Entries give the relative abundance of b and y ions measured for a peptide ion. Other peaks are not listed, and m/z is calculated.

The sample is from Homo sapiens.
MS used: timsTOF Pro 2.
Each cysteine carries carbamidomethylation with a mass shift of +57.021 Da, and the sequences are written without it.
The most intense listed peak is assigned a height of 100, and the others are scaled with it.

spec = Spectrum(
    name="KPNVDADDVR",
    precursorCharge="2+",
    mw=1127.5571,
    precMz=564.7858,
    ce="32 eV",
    peak_list={274.1874: (32, "y2"), 389.2143: (77, "y3"), 504.2412: (67, "y4"), 575.2784: (100, "y5"), 690.3053: (46, "y6"), 789.3737: (76, "y7"), 855.3843: (8, "b8"), 903.4166: (46, "y8"), 1000.4694: (49, "y9")}
)

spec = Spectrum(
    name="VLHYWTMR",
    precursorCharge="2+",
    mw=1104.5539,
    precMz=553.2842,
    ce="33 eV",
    peak_list={350.2187: (73, "b3"), 407.2071: (26, "y3"), 593.2864: (68, "y4"), 756.3497: (93, "y5"), 893.4087: (100, "y6")}
)

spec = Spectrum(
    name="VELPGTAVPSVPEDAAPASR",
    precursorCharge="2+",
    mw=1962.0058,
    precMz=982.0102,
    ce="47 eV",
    peak_list={597.3243: (93, "b6"), 668.3614: (76, "b7"), 687.3420: (72, "y7"), 767.4298: (100, "b8"), 913.4374: (65, "y9"), 1012.5058: (59, "y10"), 1050.5830: (70, "b11"), 1099.5378: (45, "y11"), 1196.5906: (46, "y12"), 1295.6591: (49, "y13"), 1366.6962: (43, "y14")}
)

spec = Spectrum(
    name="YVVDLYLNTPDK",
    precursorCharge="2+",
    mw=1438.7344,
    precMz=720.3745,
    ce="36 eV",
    peak_list={262.1397: (100, "y2"), 263.1390: (47, "b2"), 359.1925: (19, "y3"), 460.2402: (39, "y4"), 477.2344: (57, "b4"), 590.3184: (82, "b5"), 687.3672: (68, "y6"), 850.4305: (54, "y7"), 963.5146: (33, "y8"), 1078.5415: (44, "y9"), 1081.5564: (36, "b9"), 1177.6100: (38, "y10"), 1178.6093: (36, "b10"), 1276.6783: (47, "y11")}
)

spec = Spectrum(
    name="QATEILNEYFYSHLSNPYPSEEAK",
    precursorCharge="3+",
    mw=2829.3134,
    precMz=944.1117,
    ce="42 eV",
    peak_list={200.1030: (73, "b2"), 430.1932: (43, "b4"), 460.7216: (31, "y8++"), 543.2773: (43, "b5"), 656.3614: (33, "b6"), 660.3199: (87, "y6"), 770.4043: (52, "b7"), 823.3832: (30, "y7"), 884.9125: (47, "y15++"), 920.4360: (53, "y8"), 966.4442: (72, "y16++"), 1034.4789: (37, "y9"), 1087.9869: (34, "y18++"), 1121.5110: (47, "y10"), 1144.5289: (83, "y19++"), 1201.0709: (72, "y20++"), 1265.5923: (100, "y21++"), 1351.6346: (31, "y23++"), 1621.7493: (40, "y14")}
)

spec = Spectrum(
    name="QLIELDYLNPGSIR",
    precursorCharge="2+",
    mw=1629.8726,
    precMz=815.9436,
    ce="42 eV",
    peak_list={355.2340: (25, "b3"), 484.2766: (100, "b4"), 529.3093: (65, "y5"), 597.3607: (28, "b5"), 643.3522: (45, "y6"), 712.3876: (54, "b6"), 756.4363: (71, "y7"), 875.4509: (14, "b7"), 919.4996: (39, "y8"), 988.5350: (26, "b8"), 1034.5265: (48, "y9"), 1147.6106: (49, "y10"), 1276.6532: (44, "y11"), 1389.7373: (38, "y12")}
)

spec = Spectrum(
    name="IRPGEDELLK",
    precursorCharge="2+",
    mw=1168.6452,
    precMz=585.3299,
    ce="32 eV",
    peak_list={260.1969: (65, "y2"), 668.3362: (60, "b6"), 797.3788: (57, "b7"), 803.4146: (100, "y7"), 900.4673: (66, "y8"), 910.4629: (77, "b8"), 1023.5469: (47, "b9")}
)

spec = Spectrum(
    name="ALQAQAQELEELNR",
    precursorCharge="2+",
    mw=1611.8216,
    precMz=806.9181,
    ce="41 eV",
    peak_list={289.1619: (100, "y2"), 313.1870: (52, "b3"), 512.2827: (75, "b5"), 531.2885: (37, "y4"), 660.3311: (54, "y5"), 902.4578: (81, "y7"), 1030.5164: (52, "y8"), 1082.5476: (22, "b10"), 1101.5535: (31, "y9"), 1300.6492: (16, "y11")}
)

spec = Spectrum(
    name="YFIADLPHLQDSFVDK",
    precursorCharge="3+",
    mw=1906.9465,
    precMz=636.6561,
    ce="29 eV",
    peak_list={311.1390: (57, "b2"), 361.2082: (44, "y3"), 424.2231: (27, "b3"), 544.7722: (22, "y9++"), 593.2986: (56, "y10++"), 595.3086: (47, "y5"), 649.8406: (100, "y11++"), 707.3541: (40, "y12++"), 710.3356: (17, "y6"), 742.8726: (68, "y13++"), 799.4147: (38, "y14++"), 838.3941: (18, "y7"), 872.9489: (35, "y15++"), 1088.5371: (19, "y9"), 1185.5898: (4, "y10")}
)

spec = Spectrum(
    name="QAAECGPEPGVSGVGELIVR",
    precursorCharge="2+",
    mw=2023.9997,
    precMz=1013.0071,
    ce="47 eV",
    peak_list={271.1401: (37, "b3"), 387.2714: (49, "y3"), 400.1827: (37, "b4"), 500.3555: (45, "y4"), 560.2133: (100, "b5"), 617.2348: (32, "b6"), 686.4196: (28, "y6"), 785.4880: (43, "y7"), 842.5094: (40, "y8"), 843.3301: (53, "b8"), 929.5414: (55, "y9"), 1085.6313: (14, "y11"), 1096.4728: (46, "b11"), 1182.6841: (22, "y12"), 1311.7267: (13, "y13"), 1339.5947: (40, "b14"), 1408.7794: (38, "y14")}
)

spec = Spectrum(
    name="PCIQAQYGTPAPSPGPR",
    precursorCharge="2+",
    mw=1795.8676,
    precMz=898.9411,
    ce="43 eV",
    peak_list={371.1747: (70, "b3"), 426.2459: (52, "y4"), 499.2333: (100, "b4"), 513.2780: (57, "y5"), 570.2704: (59, "b5"), 610.3307: (87, "y6"), 698.3290: (44, "b6"), 778.4206: (24, "y8"), 861.3923: (41, "b7"), 879.4683: (70, "y9"), 936.4897: (58, "y10"), 1019.4615: (42, "b9"), 1099.5531: (25, "y11"), 1187.5514: (37, "b11"), 1227.6117: (36, "y12"), 1298.6488: (69, "y13")}
)